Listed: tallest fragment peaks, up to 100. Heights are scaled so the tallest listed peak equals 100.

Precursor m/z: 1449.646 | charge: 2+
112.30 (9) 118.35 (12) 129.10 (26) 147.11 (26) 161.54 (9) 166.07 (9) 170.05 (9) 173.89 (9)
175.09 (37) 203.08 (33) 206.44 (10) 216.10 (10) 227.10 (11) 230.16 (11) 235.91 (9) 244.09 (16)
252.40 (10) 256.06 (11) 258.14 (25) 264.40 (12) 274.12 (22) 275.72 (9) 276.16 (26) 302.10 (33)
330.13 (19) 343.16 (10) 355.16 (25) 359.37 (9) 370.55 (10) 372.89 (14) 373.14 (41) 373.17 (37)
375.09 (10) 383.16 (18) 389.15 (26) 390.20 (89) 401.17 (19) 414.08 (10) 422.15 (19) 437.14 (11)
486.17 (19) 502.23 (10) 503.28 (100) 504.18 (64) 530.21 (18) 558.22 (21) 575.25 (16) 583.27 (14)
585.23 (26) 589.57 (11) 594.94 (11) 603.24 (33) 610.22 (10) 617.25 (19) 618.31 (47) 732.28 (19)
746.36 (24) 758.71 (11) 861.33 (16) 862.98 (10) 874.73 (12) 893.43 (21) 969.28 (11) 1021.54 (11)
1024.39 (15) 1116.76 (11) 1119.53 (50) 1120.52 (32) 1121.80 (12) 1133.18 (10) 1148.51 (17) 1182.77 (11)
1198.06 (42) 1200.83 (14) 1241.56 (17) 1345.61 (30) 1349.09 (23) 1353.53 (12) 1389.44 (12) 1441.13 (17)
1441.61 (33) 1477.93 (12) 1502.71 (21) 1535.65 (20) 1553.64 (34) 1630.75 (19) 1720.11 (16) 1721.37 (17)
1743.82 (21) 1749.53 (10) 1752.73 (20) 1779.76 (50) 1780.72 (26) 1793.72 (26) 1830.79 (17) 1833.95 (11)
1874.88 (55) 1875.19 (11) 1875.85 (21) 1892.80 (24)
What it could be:
#1 MAADDVEEYMIERPEPEFQDLNEK: 0.99
Modified residues: none; Elemental formula: C124H188N30O46S2; Share of listed intensity explained: 61%; Source protein: Programmed cell death protein 10 (PDCD10, Q9BUL8); Position in protein: 83-106
Identified fragments: 147.11 = y1, 276.16 = y2, 390.20 = y3, 503.28 = y4, 618.31 = y5, 746.36 = y6, 893.43 = y7, 1119.53 = y9, 1345.61 = y11, 1630.75 = y13, 1874.88 = y15, 1148.51 = y18++, 1198.06 = y19++, 203.08 = b2, 274.12 = b3, 389.15 = b4, 504.18 = b5, 603.24 = b6, 732.28 = b7, 861.33 = b8, 1024.39 = b9, 1553.64 = b13, 1779.76 = b15, 129.10 = y1-H2O, 258.14 = y2-H2O, 373.17 = y3-NH3, 486.17 = b5-H2O, 585.23 = b6-H2O, 1535.65 = b13-H2O, 175.09 = a2, 575.25 = a6, 1441.13 = parent-NH3++, 216.10 = internal-QD-CO, 227.10 = internal-PE, 244.09 = internal-QD, 302.10 = internal-ADD, 330.13 = internal-DDV, 343.16 = internal-DLN, 373.14 = internal-AADD, 401.17 = internal-ADDV, 422.15 = internal-EEY, 502.23 = internal-PEFQ, 617.25 = internal-PEFQD

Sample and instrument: The sample is from Homo sapiens. Sample details: clinical group: histologically normal; time: adult; material: testis; extract: basic reversed-phase peptide fractionation; method: basic reversed-phase fractionation, LTQ Orbitrap Elite; fraction: 21. Protein digestion was performed with trypsin. Fragmentation type: HCD.